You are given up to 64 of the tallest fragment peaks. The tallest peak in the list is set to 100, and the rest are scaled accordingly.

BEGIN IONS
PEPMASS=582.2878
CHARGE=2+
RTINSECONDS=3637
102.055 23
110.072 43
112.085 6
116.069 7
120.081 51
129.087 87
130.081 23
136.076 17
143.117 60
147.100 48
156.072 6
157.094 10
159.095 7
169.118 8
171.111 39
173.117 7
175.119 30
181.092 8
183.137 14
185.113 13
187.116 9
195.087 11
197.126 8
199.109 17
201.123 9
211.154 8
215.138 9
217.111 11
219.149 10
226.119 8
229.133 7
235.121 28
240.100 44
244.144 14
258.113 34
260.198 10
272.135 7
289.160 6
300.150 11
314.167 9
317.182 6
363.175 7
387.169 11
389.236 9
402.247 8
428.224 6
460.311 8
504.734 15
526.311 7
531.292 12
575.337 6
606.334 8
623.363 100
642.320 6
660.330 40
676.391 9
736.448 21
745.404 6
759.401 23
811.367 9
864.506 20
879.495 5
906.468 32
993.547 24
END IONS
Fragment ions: y1 +R (175.119), y2 +N (289.160), y3 +I (402.247), y4 +E (531.292), y5 +E (660.330), y6 +V (759.401), y7 +F (906.468), b2 +EQ (258.113), y2-NH3 (272.135), y5-H2O (642.320), b2-H2O (240.100), b3-H2O (387.169), a1 (102.055), F immonium (120.081)
Best candidate: EQFVEEINR [99%]
Calculated mass: 1162.5619 Da
Error: -0.7 ppm
Observed mass: 1162.561 Da
Order not fixed by the main ion series: E1-Q2

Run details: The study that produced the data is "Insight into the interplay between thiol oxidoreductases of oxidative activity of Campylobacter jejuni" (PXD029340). Species: Campylobacter jejuni subsp. jejuni 81116. Periplasmic extracts (TSE osmotic shock), TCA precipitation, TCEP reduction, MMTS blocking, trypsin digestion, Oasis SPE; nanoAcquity UPLC BEH C18 (160 min ACN gradient) coupled to Q Exactive; pooled samples also measured in three m/z ranges. Sample details: strain: 81116; genome: CP000814; material: cells; extract: periplasmic proteins (osmotic shock, TCA precipitation); medium: BHI with 5% fetal bovine serum; time: 16-18 h; setting: microaerobic, 37 °C. enzyme=trypsin. Instrument used: Q Exactive.